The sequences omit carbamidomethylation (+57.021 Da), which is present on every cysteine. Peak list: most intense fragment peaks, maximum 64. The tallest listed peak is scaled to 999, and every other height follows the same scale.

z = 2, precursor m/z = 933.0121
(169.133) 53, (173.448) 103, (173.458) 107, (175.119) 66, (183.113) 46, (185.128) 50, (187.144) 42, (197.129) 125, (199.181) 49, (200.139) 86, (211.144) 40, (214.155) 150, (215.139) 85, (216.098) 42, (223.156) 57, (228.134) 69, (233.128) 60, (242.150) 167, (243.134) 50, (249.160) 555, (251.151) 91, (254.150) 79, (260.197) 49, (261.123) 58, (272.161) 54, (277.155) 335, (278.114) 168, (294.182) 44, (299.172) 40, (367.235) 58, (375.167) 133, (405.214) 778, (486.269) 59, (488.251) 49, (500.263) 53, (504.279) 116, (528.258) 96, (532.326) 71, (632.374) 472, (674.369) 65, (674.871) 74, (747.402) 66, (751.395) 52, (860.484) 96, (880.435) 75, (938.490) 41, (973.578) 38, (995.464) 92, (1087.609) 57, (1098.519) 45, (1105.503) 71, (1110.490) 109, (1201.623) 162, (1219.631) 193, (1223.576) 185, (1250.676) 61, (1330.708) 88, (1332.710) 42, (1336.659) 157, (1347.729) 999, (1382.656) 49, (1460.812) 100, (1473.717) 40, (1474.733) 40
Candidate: YIQIPYNILDTRLDK
Confidence: high
Formula: C86H137N21O25 | Calculated monoisotopic mass: 1864.0094 Da | Bonds covered: 9 of 14 | Protein: Oxidoreductase, aldo/keto reductase family protein (HMPREF0397_1947, D5RFG2) | Residues: 152-166 | Precursor neutral mass: 1864.010 Da | Order not shown by the fragments: Y1-I2, T11-K15
Marked peaks:
(169.133) 53 ?, (173.448) 103 ?, (173.458) 107 ?, (175.119) 66 ?, (183.113) 46 ?, (185.128) 50 ?, (187.144) 42 ?, (197.129) 125 ?, (199.181) 49 ?, (200.139) 86 internal NI-CO, (211.144) 40 internal IP, (214.155) 150 internal IQ-CO, (215.139) 85 ?, (216.098) 42 ?, (223.156) 57 ?, (228.134) 69 internal NI, (233.128) 60 internal PY-CO, (242.150) 167 internal IQ, (243.134) 50 ?, (249.160) 555 a2, (251.151) 91 ?, (254.150) 79 ?, (260.197) 49 ?, (261.123) 58 internal PY, (272.161) 54 ?, (277.155) 335 b2, (278.114) 168 internal YN, (294.182) 44 ?, (299.172) 40 ?, (367.235) 58 ?, (375.167) 133 internal PYN, (405.214) 778 b3, (486.269) 59 internal LDTR, (488.251) 49 internal IPYN, (500.263) 53 ?, (504.279) 116 internal YNIL, (528.258) 96 ?, (532.326) 71 ?, (632.374) 472 y5, (674.369) 65 y11^2+, (674.871) 74 y11^2+ M+1, (747.402) 66 y6, (751.395) 52 ?, (860.484) 96 y7, (880.435) 75 ?, (938.490) 41 ?, (973.578) 38 y8, (995.464) 92 ?, (1087.609) 57 y9, (1098.519) 45 ?, (1105.503) 71 ?, (1110.490) 109 ?, (1201.623) 162 ?, (1219.631) 193 ?, (1223.576) 185 ?, (1250.676) 61 y10, (1330.708) 88 y11-NH3, (1332.710) 42 ?, (1336.659) 157 ?, (1347.729) 999 y11, (1382.656) 49 ?, (1460.812) 100 y12, (1473.717) 40 ?, (1474.733) 40 ?

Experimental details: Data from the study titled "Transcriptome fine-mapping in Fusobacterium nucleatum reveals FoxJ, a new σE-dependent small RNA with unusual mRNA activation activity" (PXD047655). In terms of species, the sample is from Fusobacterium nucleatum subsp. nucleatum ATCC 23726. The sample: strain: ATCC 23726; material: cells; genome: NZ_CP028109.1. The enzyme used for digestion was trypsin. Precursors were fragmented using HCD; instrument: Orbitrap Fusion.